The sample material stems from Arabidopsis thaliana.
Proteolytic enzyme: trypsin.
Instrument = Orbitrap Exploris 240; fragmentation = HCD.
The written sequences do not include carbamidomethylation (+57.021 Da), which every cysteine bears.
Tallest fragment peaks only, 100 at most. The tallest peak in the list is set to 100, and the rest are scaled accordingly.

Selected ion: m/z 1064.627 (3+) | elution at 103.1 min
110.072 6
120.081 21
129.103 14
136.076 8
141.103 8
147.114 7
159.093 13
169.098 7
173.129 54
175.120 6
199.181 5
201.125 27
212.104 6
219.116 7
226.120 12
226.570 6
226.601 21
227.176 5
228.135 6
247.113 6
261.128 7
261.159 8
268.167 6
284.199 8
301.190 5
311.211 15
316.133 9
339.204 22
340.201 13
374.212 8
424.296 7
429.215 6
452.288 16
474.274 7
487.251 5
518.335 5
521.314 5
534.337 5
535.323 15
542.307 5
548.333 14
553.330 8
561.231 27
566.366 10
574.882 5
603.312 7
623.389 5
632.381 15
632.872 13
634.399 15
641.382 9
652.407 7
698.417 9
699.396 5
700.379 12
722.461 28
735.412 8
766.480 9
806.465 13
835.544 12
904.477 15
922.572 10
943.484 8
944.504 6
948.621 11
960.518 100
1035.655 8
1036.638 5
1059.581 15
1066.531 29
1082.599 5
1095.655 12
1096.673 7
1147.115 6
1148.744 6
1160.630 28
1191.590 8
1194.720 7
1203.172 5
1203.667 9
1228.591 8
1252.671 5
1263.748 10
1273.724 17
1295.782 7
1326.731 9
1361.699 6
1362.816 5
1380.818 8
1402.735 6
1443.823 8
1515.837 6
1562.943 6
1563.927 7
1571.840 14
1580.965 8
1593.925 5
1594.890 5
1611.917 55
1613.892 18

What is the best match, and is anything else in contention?
1) TVPNKLLGVLLM(+15.99)VSVPAGLLTVPFLENVNK	0.99

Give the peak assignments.
147.114 y1, 261.159 y2, 474.274 y4, 603.312 y5, 960.518 y8, 1059.581 y9, 1160.630 y10, 1273.724 y11, 1443.823 y13, 1611.917 y15, 806.465 y15++, 201.125 b2, 766.480 b7, 922.572 b9, 1035.655 b10, 518.335 b10++, 1148.744 b11, 574.882 b11++, 1295.782 b12, 1580.965 b15, 129.103 y1-H2O, 943.484 y8-NH3, 1593.925 y15-H2O, 1594.890 y15-NH3, 566.366 b11-NH3++, 1562.943 b15-H2O, 1563.927 b15-NH3, 173.129 a2, 141.103 int. PA-CO, 169.098 int. PA, 199.181 int. LL-CO, 212.104 int. PN, 219.116 int. M(+15.99)V-CO, 226.120 int. PAG, 227.176 int. LL, 247.113 int. M(+15.99)V, 261.128 int. LM(+15.99), 268.167 int. VPA, 284.199 int. LLG, 339.204 int. PAGL, 340.201 int. PNK, 374.212 int. LLM(+15.99), 452.288 int. PAGLL, 623.389 int. PNKLLG, 120.081 imm F

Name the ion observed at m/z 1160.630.
The identity of the m/z 1160.630 peak is y10: the last 10 residues (TVPFLENVNK), charge 1+.